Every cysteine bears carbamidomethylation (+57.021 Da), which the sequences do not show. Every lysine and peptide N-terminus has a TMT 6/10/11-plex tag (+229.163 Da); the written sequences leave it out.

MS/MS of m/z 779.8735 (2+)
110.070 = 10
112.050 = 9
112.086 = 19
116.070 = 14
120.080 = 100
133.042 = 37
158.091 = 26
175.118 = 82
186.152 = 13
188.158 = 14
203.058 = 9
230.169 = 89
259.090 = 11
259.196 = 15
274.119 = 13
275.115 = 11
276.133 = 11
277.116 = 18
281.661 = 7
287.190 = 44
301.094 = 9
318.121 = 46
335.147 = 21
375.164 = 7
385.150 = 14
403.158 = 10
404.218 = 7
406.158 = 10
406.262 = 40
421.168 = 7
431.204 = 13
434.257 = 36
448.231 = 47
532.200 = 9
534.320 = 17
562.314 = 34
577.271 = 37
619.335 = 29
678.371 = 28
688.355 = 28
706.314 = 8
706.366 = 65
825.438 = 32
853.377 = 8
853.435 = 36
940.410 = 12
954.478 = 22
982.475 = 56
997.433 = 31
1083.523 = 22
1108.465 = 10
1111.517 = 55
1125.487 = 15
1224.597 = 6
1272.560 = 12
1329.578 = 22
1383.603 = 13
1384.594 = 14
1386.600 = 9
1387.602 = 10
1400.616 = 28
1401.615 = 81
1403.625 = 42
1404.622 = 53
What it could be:
#1 GFQGSFEELCR (secure, 99%)
Modifications: only the fixed ones; Molecular formula: C65[13C]4H104N17[15N]O21S; Calculated monoisotopic mass: 1557.7449 Da; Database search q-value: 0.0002; Order not shown by the fragments: none
Peaks accounted for:
110.070 = 10 "unknown"
112.050 = 9 "unknown"
112.086 = 19 "imm R-17"
116.070 = 14 "unknown"
120.080 = 100 "imm F"
133.042 = 37 "imm C(cam)"
158.091 = 26 "y1-17"
175.118 = 82 "y1"
186.152 = 13 "unknown"
188.158 = 14 "unknown"
203.058 = 9 "unknown"
230.169 = 89 "whole tag"
259.090 = 11 "int EE"
259.196 = 15 "a1"
274.119 = 13 "int LC"
275.115 = 11 "unknown"
276.133 = 11 "int FQ"
277.116 = 18 "int FE"
281.661 = 7 "unknown"
287.190 = 44 "b1"
301.094 = 9 "unknown"
318.121 = 46 "y2-17"
335.147 = 21 "y2"
375.164 = 7 "unknown"
385.150 = 14 "unknown"
403.158 = 10 "unknown"
404.218 = 7 "unknown"
406.158 = 10 "int FEE"
406.262 = 40 "a2"
421.168 = 7 "int GSFE"
431.204 = 13 "y3-17"
434.257 = 36 "b2"
448.231 = 47 "y3"
532.200 = 9 "int EELC"
534.320 = 17 "a3"
562.314 = 34 "b3"
577.271 = 37 "y4"
619.335 = 29 "b4"
678.371 = 28 "a5"
688.355 = 28 "b5-18"
706.314 = 8 "y5"
706.366 = 65 "b5"
825.438 = 32 "a6"
853.377 = 8 "y6"
853.435 = 36 "b6"
940.410 = 12 "y7"
954.478 = 22 "a7"
982.475 = 56 "b7"
997.433 = 31 "y8"
1083.523 = 22 "a8"
1108.465 = 10 "y9-17"
1111.517 = 55 "b8"
1125.487 = 15 "y9"
1224.597 = 6 "b9"
1272.560 = 12 "y10"
1329.578 = 22 "unknown"
1383.603 = 13 "unknown"
1384.594 = 14 "unknown"
1386.600 = 9 "unknown"
1387.602 = 10 "unknown"
1400.616 = 28 "unknown"
1401.615 = 81 "unknown"
1403.625 = 42 "unknown"
1404.622 = 53 "unknown"

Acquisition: Protein digestion was performed with trypsin. Fragmentation: HCD.